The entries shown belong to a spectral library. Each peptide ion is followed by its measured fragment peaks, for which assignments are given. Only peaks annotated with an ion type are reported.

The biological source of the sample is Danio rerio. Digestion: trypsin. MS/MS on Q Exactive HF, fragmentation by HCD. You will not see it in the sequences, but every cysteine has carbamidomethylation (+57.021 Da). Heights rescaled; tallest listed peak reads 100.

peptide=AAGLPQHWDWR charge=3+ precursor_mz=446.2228
(110.0721 26) H immonium
(115.0871 73) a2
(143.0818 34) b2
(159.0925 8) W immonium
(175.1192 18) y1
(200.1035 24) b3
(226.1199 28) int PQ
(361.1989 100) y2
(363.1790 9) int PQH
(400.1853 19) y5 2+
(439.1721 13) int HWD
(455.2151 8) y6-H2O 2+
(476.2274 9) y3
(512.7414 56) y7 2+
(662.3078 24) y4
(799.3615 54) y5
(927.4172 12) y6
(1024.4807 31) y7
How sure: firm, 99%